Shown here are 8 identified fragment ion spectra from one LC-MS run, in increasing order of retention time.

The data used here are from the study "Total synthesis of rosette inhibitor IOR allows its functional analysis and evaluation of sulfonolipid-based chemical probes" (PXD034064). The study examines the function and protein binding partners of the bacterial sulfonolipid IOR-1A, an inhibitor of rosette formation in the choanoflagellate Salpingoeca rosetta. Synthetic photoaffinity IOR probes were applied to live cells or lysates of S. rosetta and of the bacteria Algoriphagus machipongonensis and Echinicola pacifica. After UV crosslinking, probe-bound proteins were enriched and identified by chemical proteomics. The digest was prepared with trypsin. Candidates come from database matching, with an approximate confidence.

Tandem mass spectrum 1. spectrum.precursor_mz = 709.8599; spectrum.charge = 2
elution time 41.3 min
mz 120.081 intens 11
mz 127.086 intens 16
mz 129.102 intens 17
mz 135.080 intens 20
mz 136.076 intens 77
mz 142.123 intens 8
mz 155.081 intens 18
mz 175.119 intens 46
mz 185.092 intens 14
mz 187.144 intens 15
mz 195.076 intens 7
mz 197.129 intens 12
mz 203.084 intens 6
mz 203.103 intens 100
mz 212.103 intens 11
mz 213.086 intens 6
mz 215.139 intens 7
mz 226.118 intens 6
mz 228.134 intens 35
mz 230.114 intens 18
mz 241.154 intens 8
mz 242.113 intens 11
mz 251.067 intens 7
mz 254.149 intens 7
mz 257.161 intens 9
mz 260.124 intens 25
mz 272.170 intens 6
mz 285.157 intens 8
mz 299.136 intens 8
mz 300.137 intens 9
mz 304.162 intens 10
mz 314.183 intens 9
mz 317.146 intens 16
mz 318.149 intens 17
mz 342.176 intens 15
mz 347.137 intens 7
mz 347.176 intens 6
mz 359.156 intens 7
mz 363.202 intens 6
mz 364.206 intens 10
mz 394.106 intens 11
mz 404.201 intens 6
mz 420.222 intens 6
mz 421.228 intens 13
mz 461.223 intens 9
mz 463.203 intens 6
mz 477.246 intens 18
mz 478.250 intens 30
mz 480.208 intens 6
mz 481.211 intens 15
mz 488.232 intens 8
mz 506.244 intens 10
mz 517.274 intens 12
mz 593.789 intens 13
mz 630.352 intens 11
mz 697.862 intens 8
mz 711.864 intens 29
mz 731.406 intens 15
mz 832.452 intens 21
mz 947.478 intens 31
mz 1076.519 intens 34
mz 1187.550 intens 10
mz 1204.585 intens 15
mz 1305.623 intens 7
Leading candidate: ITQEDTTLNVER (prob. 0.99)
Mods: none | Error: +0.3 ppm | Measured neutral mass: 1417.705 Da
Ion assignments: y1 (175.119), a2 (187.144), b2-18 (197.129), b2 (215.139), y2 (304.162), TQE internal (359.156), y4 (517.274), y10-18^2 (593.789), y5 (630.352), y6 (731.406), y7 (832.452), y8 (947.478), y9 (1076.519), y10-17 (1187.550), y10 (1204.585), y11 (1305.623)

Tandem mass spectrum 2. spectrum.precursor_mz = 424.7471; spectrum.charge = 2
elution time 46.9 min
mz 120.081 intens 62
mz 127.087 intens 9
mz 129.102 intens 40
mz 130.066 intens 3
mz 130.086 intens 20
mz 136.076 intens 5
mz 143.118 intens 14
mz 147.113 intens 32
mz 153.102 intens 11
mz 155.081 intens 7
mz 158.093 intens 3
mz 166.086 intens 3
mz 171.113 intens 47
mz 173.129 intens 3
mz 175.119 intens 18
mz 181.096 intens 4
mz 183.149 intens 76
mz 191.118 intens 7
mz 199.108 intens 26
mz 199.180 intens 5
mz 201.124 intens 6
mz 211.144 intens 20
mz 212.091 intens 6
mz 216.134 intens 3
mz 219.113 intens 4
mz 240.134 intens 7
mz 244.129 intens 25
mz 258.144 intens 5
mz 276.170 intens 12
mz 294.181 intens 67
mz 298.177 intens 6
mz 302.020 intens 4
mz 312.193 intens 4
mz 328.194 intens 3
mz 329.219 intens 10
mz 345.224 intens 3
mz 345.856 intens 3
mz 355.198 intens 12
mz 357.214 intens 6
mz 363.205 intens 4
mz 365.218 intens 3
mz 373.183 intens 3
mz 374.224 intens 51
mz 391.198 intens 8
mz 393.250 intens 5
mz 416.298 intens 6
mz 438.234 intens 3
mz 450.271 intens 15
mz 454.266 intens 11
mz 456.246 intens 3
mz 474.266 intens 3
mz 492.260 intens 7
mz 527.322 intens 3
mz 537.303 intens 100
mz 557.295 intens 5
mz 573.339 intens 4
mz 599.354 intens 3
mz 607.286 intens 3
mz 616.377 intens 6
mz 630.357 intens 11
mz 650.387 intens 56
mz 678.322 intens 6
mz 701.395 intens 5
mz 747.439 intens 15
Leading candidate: TPISGVFK (prob. 0.99)
Mods: none | Error: -0.8 ppm | Measured neutral mass: 847.480 Da
Ion assignments: immonium F (120.081), y1-18 (129.102), y1-17 (130.086), y1 (147.113), a2 (171.113), IS-28 internal (173.129), b2-18 (181.096), PI-28 internal (183.149), b2 (199.108), IS internal (201.124), PI internal (211.144), ISG-18 internal (240.134), SGV internal (244.129), ISG internal (258.144), y2-18 (276.170), y2 (294.181), PIS internal (298.177), b3 (312.193), PISG internal (355.198), ISGV internal (357.214), y7-18^2 (365.218), y7^2 (374.224), SGVF internal (391.198), y3 (393.250), b5-18 (438.234), y4 (450.271), PISGV internal (454.266), b5 (456.246), y5 (537.303), y6 (650.387), y7 (747.439)

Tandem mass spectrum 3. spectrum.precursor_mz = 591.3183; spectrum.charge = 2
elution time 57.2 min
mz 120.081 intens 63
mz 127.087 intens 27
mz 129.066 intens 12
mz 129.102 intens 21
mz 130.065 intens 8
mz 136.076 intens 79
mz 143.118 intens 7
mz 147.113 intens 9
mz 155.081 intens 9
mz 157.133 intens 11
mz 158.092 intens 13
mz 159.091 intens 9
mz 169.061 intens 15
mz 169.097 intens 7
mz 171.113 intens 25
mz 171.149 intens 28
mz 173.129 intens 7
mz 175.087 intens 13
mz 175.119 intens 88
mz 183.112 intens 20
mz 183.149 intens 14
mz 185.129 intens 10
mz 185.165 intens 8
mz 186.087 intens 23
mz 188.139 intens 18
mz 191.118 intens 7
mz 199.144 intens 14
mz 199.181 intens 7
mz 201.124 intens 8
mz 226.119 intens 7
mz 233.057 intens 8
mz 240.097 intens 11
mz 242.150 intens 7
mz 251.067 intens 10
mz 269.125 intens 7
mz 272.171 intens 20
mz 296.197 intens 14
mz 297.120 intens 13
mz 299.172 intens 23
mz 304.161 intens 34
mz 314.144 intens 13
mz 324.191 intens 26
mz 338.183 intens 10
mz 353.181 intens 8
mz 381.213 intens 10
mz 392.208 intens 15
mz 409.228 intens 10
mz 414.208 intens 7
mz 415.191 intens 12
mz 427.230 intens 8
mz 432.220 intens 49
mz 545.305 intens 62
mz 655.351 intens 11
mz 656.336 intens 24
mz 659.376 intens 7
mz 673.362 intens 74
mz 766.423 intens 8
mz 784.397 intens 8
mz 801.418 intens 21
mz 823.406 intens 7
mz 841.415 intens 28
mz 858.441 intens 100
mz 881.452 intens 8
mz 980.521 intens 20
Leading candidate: [Gln->pyro-Glu]-QVIGQQLQER (prob. 0.99)
Mods: cyclisation to pyroglutamate on the N-terminus | Error: +1.7 ppm | Measured neutral mass: 1180.622 Da
Ion assignments: IG-28 internal (143.118), y1-17 (158.092), IG internal (171.113), y1 (175.119), a2 (183.112), GQ internal (186.087), QL internal (242.150), a3 (296.197), IGQ internal (299.172), y2 (304.161), GQQ internal (314.144), b3 (324.191), b4 (381.213), y6-18^2 (392.208), y3-18 (414.208), y3-17 (415.191), IGQQ internal (427.230), y3 (432.220), y4 (545.305), y5-18 (655.351), y5-17 (656.336), y5 (673.362), y6-17 (784.397), y6 (801.418), y7-17 (841.415), y7 (858.441)

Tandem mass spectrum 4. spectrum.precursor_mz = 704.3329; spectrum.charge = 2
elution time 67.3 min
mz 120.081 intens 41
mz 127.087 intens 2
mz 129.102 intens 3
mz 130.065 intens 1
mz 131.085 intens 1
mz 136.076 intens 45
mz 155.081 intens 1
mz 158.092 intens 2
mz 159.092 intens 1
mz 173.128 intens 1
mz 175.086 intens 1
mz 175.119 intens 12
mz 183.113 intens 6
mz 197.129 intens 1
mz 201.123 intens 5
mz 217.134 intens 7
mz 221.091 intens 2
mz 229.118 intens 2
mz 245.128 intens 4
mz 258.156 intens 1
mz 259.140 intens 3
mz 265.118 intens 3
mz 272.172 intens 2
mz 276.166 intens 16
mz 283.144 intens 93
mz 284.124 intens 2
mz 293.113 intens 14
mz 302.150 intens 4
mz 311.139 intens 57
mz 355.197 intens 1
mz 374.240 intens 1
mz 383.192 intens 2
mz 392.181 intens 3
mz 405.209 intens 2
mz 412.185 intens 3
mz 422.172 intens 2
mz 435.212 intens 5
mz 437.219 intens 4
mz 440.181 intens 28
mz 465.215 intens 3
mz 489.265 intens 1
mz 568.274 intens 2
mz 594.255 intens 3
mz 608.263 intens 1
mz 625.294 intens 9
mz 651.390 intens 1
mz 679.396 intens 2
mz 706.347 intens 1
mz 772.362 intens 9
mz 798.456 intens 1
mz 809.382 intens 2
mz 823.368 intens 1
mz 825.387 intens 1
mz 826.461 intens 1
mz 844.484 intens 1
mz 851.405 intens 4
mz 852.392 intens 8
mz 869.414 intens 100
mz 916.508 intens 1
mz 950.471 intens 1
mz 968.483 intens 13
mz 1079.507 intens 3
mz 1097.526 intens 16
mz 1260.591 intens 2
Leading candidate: FYEVPFGYETR (prob. 0.99)
Mods: none | Error: +0.4 ppm | Measured neutral mass: 1406.651 Da
Ion assignments: immonium F (120.081), immonium Y (136.076), y1-17 (158.092), y1 (175.119), VP internal (197.129), EV-28 internal (201.123), PF-28 internal (217.134), GY internal (221.091), EV internal (229.118), PF internal (245.128), y2-18 (258.156), y2-17 (259.140), YE-28 internal (265.118), y2 (276.166), a2 (283.144), YE internal (293.113), PFG internal (302.150), b2 (311.139), YEV internal (392.181), y3 (405.209), a3 (412.185), b3-18 (422.172), y7^2 (435.212), b3 (440.181), PFGY internal (465.215), y4 (568.274), PFGYE internal (594.255), y5-17 (608.263), y5 (625.294), y6 (772.362), y7-18 (851.405), y7-17 (852.392), y7 (869.414), y8-18 (950.471), y8 (968.483), y9-18 (1079.507), y9 (1097.526), y10 (1260.591)

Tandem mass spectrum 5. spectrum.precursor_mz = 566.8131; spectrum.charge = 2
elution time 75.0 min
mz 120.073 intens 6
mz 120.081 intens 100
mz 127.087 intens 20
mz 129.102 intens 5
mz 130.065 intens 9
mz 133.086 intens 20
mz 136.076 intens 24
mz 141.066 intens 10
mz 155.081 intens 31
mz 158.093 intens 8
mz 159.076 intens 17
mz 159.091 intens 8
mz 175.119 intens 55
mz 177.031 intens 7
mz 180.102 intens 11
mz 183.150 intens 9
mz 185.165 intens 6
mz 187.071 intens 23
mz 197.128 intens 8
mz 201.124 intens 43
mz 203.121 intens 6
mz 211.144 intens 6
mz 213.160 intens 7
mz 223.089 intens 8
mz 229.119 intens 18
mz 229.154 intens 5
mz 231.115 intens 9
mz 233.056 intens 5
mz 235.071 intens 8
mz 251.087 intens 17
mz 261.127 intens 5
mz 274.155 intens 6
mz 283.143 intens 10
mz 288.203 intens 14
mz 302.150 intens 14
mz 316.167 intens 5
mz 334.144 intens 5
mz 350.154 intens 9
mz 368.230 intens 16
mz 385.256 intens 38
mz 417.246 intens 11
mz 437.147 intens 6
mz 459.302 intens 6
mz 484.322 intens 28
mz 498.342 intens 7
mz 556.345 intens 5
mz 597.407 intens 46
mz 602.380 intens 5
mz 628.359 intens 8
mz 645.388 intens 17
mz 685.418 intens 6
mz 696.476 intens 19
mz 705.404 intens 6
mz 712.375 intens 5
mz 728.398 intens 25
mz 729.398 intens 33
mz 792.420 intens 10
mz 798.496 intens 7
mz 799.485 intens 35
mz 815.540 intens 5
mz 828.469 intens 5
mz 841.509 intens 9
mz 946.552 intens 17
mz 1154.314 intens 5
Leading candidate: GEFCVLVPLR (prob. 0.90)
Measured neutral mass: 1131.612 Da
Ion assignments: immonium F (120.081), y1-17 (158.093), a2 (159.076), y1 (175.119), PL-28 internal (183.150), VL-28 internal (185.165), b2 (187.071), VP internal (197.128), PL internal (211.144), VL internal (213.160), y2 (288.203), CVL internal (316.167), FCV internal (350.154), y3-17 (368.230), y3 (385.256), b4 (437.147), y4 (484.322), y5 (597.407), y6 (696.476), y7 (799.485), y8 (946.552)

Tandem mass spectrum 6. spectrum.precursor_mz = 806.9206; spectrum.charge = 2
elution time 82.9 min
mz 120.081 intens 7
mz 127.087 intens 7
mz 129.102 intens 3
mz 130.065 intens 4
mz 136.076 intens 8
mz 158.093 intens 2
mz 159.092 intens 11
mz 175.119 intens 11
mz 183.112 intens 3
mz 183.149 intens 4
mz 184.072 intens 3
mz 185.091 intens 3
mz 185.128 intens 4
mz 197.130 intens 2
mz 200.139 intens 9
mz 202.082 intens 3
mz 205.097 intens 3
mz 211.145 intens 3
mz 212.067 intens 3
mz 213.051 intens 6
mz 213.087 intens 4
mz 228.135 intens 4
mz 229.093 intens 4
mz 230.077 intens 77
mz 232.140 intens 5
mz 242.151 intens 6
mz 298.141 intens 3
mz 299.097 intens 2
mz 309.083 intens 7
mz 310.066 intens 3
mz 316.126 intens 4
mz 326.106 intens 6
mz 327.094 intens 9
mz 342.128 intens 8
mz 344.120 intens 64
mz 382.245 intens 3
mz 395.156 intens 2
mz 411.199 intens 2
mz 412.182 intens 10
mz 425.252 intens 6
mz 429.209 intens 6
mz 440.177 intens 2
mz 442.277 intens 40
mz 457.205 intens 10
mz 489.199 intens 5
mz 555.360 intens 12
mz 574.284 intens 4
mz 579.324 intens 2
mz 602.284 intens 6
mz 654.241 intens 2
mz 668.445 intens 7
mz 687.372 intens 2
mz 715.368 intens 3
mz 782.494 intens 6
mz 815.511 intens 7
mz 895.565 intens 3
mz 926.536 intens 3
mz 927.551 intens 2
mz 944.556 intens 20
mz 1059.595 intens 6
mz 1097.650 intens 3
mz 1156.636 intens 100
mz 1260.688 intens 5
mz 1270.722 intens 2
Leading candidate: NDNIPDEFLLPIGR (prob. 0.99)
Mods: none | Error: +0.6 ppm | Measured neutral mass: 1611.827 Da
Ion assignments: immonium F (120.081), y1-17 (158.093), y1 (175.119), IP-28 internal (183.149), PD-28 internal (185.091), NI-28 internal (200.139), a2 (202.082), IP internal (211.145), b2-18 (212.067), b2-17 (213.051), PD internal (213.087), NI internal (228.135), b2 (230.077), y2 (232.140), a3 (316.126), b3-18 (326.106), b3-17 (327.094), PDE internal (342.128), b3 (344.120), y4-17 (425.252), a4 (429.209), b4-17 (440.177), y4 (442.277), b4 (457.205), PDEF internal (489.199), y5 (555.360), PDEFL internal (602.284), y6 (668.445), PDEFLL internal (715.368), y7 (815.511), y8 (944.556), y10 (1156.636)

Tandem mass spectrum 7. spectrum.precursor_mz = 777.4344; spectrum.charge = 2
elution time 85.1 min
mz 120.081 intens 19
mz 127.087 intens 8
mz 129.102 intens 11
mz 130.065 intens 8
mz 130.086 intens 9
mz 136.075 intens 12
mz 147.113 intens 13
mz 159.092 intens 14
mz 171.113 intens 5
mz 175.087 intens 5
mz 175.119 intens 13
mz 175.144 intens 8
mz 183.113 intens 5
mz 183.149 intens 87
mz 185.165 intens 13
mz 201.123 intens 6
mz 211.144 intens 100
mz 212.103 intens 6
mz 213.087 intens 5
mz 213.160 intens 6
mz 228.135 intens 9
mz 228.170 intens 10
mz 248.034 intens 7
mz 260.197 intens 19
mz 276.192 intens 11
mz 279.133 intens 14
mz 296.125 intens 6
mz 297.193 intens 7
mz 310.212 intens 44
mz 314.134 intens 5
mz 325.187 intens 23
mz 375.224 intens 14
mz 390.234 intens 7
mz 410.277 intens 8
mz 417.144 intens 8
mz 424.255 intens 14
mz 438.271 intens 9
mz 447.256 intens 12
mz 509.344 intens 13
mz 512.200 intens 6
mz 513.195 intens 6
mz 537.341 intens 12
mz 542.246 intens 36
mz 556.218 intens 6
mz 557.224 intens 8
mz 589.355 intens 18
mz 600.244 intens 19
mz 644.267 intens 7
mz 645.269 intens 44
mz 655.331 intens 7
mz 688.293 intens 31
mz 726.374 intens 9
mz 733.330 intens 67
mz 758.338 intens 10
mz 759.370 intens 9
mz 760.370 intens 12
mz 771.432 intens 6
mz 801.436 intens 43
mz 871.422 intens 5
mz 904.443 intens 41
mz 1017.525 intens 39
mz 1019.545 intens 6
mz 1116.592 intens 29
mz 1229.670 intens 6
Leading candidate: GGLPLVICPDTLDIK (prob. 0.90)
Measured neutral mass: 1552.854 Da
Ion assignments: y1-18 (129.102), y1-17 (130.086), y1 (147.113), b3 (228.135), y2 (260.197), PDT-18 internal (296.125), a4 (297.193), PLV internal (310.212), PDT internal (314.134), b4 (325.187), y3 (375.224), a5 (410.277), CPDT internal (417.144), b5 (438.271), a6 (509.344), b6 (537.341), PDTLD internal (542.246), y5 (589.355), PDTLDI internal (655.331), y7 (801.436), y8 (904.443), y9 (1017.525), y10 (1116.592), y11 (1229.670)

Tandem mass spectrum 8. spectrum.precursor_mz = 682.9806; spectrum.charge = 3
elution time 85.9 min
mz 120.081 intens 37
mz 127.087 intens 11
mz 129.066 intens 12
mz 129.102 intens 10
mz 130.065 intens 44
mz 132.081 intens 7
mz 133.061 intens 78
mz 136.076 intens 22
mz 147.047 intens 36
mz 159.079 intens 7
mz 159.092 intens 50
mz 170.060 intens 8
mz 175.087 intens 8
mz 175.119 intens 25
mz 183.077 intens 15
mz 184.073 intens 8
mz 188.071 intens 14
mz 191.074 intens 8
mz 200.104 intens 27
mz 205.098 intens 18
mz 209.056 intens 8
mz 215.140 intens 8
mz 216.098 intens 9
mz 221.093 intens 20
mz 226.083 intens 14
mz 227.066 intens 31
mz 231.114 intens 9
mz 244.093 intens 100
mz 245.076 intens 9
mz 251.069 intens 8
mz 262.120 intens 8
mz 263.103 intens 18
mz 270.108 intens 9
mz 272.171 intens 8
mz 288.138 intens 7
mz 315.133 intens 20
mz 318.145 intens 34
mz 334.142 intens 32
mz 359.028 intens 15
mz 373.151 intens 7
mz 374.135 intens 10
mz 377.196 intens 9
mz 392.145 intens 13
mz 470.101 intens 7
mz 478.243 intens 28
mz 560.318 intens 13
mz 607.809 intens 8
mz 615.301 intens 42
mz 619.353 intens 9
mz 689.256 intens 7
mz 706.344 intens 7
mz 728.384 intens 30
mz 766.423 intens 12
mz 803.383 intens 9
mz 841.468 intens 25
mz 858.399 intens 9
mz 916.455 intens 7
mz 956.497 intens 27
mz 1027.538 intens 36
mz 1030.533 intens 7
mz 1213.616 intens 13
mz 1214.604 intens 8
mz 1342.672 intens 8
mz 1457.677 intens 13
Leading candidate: DQAQFDEWADILHTCVR (prob. 0.90)
Measured neutral mass: 2045.920 Da
Ion assignments: immonium F (120.081), immonium W (159.092), y1 (175.119), QA internal (200.104), a2 (216.098), b2-18 (226.083), b2-17 (227.066), y4-17^2 (231.114), b2 (244.093), DE internal (245.076), FD internal (263.103), b3 (315.133), WAD internal (373.151), FDE-18 internal (374.135), y3 (377.196), FDE internal (392.145), y4 (478.243), y5 (615.301), y6 (728.384), y7 (841.468), y14-17^2 (858.399), y8 (956.497), y9 (1027.538), y10 (1213.616), y11 (1342.672), y12 (1457.677)